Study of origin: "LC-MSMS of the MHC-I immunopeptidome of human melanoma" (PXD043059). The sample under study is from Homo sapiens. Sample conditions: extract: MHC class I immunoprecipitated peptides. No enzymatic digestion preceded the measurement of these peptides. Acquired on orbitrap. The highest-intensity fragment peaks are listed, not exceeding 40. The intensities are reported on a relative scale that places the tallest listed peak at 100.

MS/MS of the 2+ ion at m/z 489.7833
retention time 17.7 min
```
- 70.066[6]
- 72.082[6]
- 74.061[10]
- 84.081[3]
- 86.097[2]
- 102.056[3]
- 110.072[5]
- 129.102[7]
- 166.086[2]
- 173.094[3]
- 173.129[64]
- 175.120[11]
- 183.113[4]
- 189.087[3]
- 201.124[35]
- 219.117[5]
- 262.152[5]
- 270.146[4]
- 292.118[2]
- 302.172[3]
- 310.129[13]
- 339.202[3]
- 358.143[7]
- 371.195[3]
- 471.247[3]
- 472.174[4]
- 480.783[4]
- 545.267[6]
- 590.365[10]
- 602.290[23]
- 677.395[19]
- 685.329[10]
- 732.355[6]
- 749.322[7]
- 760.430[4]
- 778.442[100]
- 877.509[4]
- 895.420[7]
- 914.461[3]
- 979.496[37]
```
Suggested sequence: TVTSVSTKR
Assignment confidence: 99%
Runners-up: none found
Formula: C40H75N13O15
Calculated monoisotopic mass: 977.5506 Da
Error: +1.5 ppm
Matched intensity: 63%
Backbone bonds with an ion: 5 of 8
Organism: Homo sapiens
Order not fixed by the main ion series: V5-K8
Fragment annotation: immonium V (72.082); a1 (74.061); immonium K-NH3 (84.081); a2 (173.129); y1 (175.120); b2-H2O (183.113); internal TS (189.087); b2 (201.124); b3 (302.172); y6++ (339.202); b4-H2O (371.195); p-H2O++ (480.783); y5 (590.365); y6 (677.395); y7-H2O (760.430); y7 (778.442); y8 (877.509)